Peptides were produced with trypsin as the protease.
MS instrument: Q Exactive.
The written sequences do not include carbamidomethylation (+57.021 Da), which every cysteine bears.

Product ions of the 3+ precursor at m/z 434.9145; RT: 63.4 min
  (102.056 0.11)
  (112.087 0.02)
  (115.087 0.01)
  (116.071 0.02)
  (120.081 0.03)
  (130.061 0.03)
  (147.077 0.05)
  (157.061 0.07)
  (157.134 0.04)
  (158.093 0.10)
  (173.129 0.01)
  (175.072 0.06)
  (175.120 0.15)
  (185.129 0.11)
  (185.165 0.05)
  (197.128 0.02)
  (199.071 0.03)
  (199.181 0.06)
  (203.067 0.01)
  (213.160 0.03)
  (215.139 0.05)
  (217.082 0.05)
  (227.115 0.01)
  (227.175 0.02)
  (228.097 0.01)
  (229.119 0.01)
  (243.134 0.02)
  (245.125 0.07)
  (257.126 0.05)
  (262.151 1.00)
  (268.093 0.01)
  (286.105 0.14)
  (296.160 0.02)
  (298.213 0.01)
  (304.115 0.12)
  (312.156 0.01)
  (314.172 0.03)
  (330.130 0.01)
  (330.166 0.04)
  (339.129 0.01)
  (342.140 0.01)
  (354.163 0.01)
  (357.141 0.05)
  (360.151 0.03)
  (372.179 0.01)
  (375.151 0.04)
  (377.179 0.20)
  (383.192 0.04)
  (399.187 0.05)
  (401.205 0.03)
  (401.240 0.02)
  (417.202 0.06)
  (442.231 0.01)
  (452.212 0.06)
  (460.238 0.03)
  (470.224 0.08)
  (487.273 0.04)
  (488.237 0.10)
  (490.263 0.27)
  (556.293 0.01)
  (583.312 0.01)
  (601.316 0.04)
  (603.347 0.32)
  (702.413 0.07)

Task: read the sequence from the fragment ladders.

The precursor appears at m/z 434.9145 with charge 3+; its neutral mass is 1301.722 Da.

From a start of water plus a proton (19.018), the y ions read from the C-terminal end:
y1 175.120: +156.102 = R
y2 262.151: +87.031 = S
y3 377.179: +115.028 = D
y4 490.263: +113.084 = L/I
y5 603.347: +113.084 = L/I
y6 702.413: +99.066 = V
Last y ion to whole peptide (MH+): 600.32 = an unresolved gap

The b-ion series, read from the N-terminus, with a start of 1.007 (one proton):
b2 175.072: +174.065 = a gap consistent with S + S
b3 304.115: +129.043 = E
b4 417.202: +113.087 = L/I
b5 488.237: +71.035 = A
b6 601.316: +113.079 = L/I

The steps fix {174.065}ELALVLLDSR, where a mass stands for residues that they leave open. Any L could be I.

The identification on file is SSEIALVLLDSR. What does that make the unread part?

174.065 Da is SS, whose residues add up to 174.064.
Its calculated mass is 1301.719 Da, and the precursor gives 1301.722.

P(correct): 0.99
Peak identities:
imm. E 102.06
imm. R-NH3 112.09
a2 147.08
b2-H2O 157.06
internal-IA-CO 157.13
y1-NH3 158.09
b2 175.07
y1 175.12
internal-IA 185.13
internal-LV-CO 185.17
internal-SE-H2O 199.07
internal-LL-CO 199.18
internal-DS 203.07
internal-LV 213.16
internal-EI-CO 215.14
internal-SE 217.08
internal-LL 227.18
internal-LD 229.12
internal-EI 243.13
y2-NH3 245.13
y2 262.15
b3-H2O 286.11
internal-EIA-H2O 296.16
internal-IAL 298.21
b3 304.12
internal-SEI-H2O 312.16
internal-EIA 314.17
internal-SEI 330.17
y3-NH3 360.15
y3 377.18
b4-H2O 399.19
internal-SEIA 401.21
b4 417.20
a5 460.24
b5-H2O 470.22
b5 488.24
y4 490.26
b6-H2O 583.31
b6 601.32
y5 603.35
y6 702.41